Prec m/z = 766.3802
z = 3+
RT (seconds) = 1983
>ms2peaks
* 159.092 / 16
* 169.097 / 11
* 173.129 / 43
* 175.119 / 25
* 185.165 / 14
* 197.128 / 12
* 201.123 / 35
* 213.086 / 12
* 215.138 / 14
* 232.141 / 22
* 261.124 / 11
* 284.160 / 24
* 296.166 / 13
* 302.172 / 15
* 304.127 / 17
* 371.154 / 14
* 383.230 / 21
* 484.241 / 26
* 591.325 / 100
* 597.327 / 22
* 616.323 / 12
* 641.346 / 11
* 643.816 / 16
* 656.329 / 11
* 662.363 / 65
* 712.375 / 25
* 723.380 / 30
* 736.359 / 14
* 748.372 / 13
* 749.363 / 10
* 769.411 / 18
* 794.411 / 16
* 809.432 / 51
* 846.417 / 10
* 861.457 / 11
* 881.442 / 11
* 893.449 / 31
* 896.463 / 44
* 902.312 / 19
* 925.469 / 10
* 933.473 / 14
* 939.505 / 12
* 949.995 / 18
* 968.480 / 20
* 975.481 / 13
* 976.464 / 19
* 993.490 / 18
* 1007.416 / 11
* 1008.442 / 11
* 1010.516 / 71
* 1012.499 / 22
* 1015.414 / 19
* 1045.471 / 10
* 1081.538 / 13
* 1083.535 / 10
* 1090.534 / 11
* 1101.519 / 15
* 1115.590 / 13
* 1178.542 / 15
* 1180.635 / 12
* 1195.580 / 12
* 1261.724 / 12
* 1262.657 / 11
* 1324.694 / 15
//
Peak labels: {"y(1)": 175.119, "y(2)": 232.141, "y(5)": 591.325, "y(5)²⁺": 296.166, "y(6)": 662.363, "y(7)": 809.432, "y(8)": 896.463, "y(9)": 1010.516, "y(10)": 1081.538, "y(11)": 1195.580, "b(5)": 484.241, "b(6)": 597.327, "b(8)": 769.411, "b(10)-H2O": 925.469, "b(11)-H2O": 1012.499, "b(12)-H2O": 1083.535, "int. AP": 169.097, "int. IT-H2O": 197.128, "int. PD": 213.086, "int. IT": 215.138, "int. PY": 261.124, "int. PDSA": 371.154}
Best candidate: IPDSAITASSSANANSFAPYVGR picked at isotope +1, 90%
Modified residues: none | Monoisotopic mass: 2295.1131 Da | Intensity explained: 46% | Order not shown by the fragments: I1-A5, T7-A8, S9-A12, P19-V21

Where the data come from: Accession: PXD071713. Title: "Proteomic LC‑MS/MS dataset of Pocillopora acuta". The sample was obtained from Pocillopora acuta. Recorded for this sample: material: whole larvae (pool of 10); time: planula larva. The digestion used trypsin. Run on Q Exactive HF, fragmented with HCD.